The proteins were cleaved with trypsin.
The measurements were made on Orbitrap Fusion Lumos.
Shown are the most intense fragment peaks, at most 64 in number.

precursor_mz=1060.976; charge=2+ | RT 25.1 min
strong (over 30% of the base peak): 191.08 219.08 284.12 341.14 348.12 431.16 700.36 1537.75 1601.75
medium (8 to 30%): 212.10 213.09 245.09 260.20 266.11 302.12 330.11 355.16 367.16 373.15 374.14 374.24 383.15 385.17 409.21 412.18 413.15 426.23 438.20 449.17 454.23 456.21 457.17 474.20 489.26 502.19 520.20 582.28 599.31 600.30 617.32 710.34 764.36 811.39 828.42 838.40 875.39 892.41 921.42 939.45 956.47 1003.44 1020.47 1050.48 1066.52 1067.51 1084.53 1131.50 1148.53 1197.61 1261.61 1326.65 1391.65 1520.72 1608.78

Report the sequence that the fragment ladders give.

A neutral mass of 2119.937 Da follows from the precursor at m/z 1060.976 with charge 2+.

y ions in order from the C-terminus, measured from water plus a proton (19.018):
y2 260.20: +241.18 = perhaps K + L/I (order unknown)
y3 374.24: +114.04 = N
y4 489.26: +115.02 = D
y5 617.32: +128.06 = Q
y6 764.36: +147.04 = M(+15.99)
y7 892.41: +128.05 = Q
y8 1020.47: +128.06 = Q
y9 1148.53: +128.06 = Q
y10 1261.61: +113.08 = L/I
y(n) 1601.75: +340.14 = residues left unassigned
What is left from the last y ion to MH+: 519.19 = residues left unassigned

Stepping through the b ions from the N-terminus, beginning from a proton (1.007):
b2 219.08: +218.07 = perhaps A + M(+15.99), or M + S (order unknown)
b3 348.12: +129.04 = E
b4 449.17: +101.05 = T
b5 520.20: +71.03 = A

Reading, N- to C-terminus: [218.07]ETA[340.14]LQQQM[+15.9949]QDN[241.18] (unresolved stretches are given as masses). Any L could be I.

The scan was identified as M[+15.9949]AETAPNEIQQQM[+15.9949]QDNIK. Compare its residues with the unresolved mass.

M[+15.9949]A accounts for the 218.07 gap (calc. 218.073).
PNE accounts for the 340.14 gap (calc. 340.138).
IK accounts for the 241.18 gap (calc. 241.179).
Calculated mass 2119.951 Da; observed 2119.937 Da.

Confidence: near certain
Assigned peaks:
- y2, 260.20
- y3, 374.24
- y4, 489.26
- y5, 617.32
- y6, 764.36
- y7, 892.41
- y8, 1020.47
- y9, 1148.53
- y10, 1261.61
- y13, 1601.75
- b2, 219.08
- b3, 348.12
- b4, 449.17
- b5, 520.20
- y5-H2O, 599.31
- y5-NH3, 600.30
- y6-CH4SO, 700.36
- y7-CH4SO, 828.42
- y7-NH3, 875.39
- y8-CH4SO, 956.47
- y8-NH3, 1003.44
- y9-CH4SO, 1084.53
- y9-NH3, 1131.50
- y10-CH4SO, 1197.61
- y11-CH4SO, 1326.65
- y13-CH4SO, 1537.75
- y14-CH4SO, 1608.78
- b3-CH4SO, 284.12
- b3-H2O, 330.11
- b4-CH4SO, 385.17
- b4-H2O, 431.16
- b5-CH4SO, 456.21
- b5-H2O, 502.19
- a2, 191.08
- int PN, 212.10
- int PNE, 341.14
- int APNE, 412.18
- int PNEI, 454.23
- int PNEIQ, 582.28
- int PNEIQQ, 710.34